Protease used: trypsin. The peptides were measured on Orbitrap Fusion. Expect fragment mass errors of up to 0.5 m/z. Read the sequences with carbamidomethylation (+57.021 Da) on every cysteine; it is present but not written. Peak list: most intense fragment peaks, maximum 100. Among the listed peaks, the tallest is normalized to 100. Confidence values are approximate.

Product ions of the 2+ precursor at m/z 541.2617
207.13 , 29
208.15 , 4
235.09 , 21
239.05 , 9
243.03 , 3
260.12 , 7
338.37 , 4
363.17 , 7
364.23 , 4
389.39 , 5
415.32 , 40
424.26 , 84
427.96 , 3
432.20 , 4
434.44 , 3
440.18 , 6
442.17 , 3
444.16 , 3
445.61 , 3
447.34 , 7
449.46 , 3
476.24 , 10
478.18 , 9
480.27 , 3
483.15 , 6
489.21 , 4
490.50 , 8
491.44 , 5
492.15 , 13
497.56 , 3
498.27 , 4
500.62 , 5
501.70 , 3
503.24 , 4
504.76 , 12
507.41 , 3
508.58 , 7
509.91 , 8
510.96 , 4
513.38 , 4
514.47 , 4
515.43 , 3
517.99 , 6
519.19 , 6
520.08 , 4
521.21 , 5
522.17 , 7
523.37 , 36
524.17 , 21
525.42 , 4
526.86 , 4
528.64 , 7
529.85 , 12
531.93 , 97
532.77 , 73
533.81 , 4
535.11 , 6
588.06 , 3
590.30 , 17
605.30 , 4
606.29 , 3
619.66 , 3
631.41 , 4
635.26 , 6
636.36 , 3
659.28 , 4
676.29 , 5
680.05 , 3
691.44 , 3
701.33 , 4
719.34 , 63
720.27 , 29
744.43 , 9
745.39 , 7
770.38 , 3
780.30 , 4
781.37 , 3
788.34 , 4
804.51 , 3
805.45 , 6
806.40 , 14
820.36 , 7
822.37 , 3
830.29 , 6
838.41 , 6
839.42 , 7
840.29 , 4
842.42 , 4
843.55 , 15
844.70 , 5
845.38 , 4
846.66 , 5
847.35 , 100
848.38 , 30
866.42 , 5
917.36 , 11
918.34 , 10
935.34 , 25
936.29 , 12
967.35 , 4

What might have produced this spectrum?
1. SFQENSEIK	very strong, 99%

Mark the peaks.
847.35 -> y7 | 531.93 -> p-H2O²⁺ | 424.26 -> y7²⁺ | 719.34 -> y6 | 415.32 -> y7-H2O²⁺ | 848.38 -> y7 13C | 720.27 -> y6 13C | 207.13 -> a2 | 935.34 -> b8 | 235.09 -> b2 | 590.30 -> y5 | 492.15 -> b4 | 936.29 -> b8 13C | 917.36 -> b8-H2O | 476.24 -> y4 | 260.12 -> y2 | 363.17 -> b3 | 676.29 -> b6-NH3 | 701.33 -> y6-H2O | 822.37 -> b7